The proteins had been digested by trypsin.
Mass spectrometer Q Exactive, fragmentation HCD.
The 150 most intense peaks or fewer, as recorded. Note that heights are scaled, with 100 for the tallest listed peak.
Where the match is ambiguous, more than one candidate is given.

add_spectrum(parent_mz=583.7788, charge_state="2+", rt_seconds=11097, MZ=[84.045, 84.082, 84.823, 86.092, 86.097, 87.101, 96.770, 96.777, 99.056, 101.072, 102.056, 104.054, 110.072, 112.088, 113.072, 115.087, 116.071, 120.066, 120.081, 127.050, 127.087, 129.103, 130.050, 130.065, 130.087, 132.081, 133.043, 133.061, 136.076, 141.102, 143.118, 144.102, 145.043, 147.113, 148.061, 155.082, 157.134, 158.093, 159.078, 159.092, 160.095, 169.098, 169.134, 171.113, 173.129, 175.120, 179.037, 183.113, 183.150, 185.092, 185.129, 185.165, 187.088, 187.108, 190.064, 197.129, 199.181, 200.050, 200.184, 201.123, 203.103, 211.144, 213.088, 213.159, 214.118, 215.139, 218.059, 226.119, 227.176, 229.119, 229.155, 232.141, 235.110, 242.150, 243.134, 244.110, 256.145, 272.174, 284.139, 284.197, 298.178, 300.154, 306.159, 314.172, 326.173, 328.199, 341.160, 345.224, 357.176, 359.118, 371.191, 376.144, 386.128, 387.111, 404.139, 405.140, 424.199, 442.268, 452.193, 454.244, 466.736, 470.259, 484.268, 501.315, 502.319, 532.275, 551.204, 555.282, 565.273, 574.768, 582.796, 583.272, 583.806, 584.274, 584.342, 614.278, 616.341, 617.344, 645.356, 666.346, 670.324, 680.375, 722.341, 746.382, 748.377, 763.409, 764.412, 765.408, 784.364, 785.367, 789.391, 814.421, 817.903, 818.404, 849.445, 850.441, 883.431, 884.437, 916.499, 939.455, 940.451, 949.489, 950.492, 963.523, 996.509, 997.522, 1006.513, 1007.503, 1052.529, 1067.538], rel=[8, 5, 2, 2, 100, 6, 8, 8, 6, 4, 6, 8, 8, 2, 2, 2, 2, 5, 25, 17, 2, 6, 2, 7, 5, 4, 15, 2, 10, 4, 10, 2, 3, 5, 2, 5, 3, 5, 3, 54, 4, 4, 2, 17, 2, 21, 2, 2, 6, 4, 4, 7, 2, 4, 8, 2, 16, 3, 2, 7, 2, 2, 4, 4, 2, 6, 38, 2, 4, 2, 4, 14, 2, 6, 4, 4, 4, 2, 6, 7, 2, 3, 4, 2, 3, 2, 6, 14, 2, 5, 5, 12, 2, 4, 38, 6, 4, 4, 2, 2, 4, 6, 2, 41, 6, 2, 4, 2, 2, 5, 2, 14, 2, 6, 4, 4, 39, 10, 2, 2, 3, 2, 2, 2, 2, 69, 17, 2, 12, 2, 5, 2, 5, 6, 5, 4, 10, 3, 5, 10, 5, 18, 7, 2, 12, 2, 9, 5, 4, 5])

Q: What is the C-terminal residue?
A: R, arginine.

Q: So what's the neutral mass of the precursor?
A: With 1.00728 as the proton mass, (m/z − 1.00728) × 2 = 1165.543 Da.

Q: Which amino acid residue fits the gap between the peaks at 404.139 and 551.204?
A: A residue mass of 147.068, that of phenylalanine (F), matches the observed gap of 147.065.

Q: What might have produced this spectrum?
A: C[Carbamidomethyl]GWFDGVIGR
Chance of being right: 0.99

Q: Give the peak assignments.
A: 175.120 (y1), 232.141 (y2), 345.224 (y3), 501.315 (y5), 616.341 (y6), 763.409 (y7), 949.489 (y8), 1006.513 (y9), 218.059 (b2), 404.139 (b3), 551.204 (b4), 158.093 (y1-NH3), 328.199 (y3-NH3), 746.382 (y7-NH3), 466.736 (y8-NH3^2+), 200.050 (b2-H2O), 386.128 (b3-H2O), 133.043 (a1), 190.064 (a2), 376.144 (a3), 574.768 (precursor-H2O^2+), 143.118 (internal IG-CO), 171.113 (internal IG), 185.165 (internal VI-CO), 213.159 (internal VI), 244.110 (internal GW), 86.097 (Imm-L/I), 112.088 (Imm-R-NH3), 120.081 (Imm-F), 159.092 (Imm-W), 87.101 (Imm-L/I M+1), 160.095 (Imm-W M+1), 405.140 (b3 M+1), 502.319 (y5 M+1), 617.344 (y6 M+1), 764.412 (y7 M+1), 950.492 (y8 M+1)

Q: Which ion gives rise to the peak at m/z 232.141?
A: That peak, m/z 232.141, is y2: the last 2 residues (GR), charge 1+.

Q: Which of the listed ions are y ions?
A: y1, y2, y3, y5, y6, y7, y8 and y9.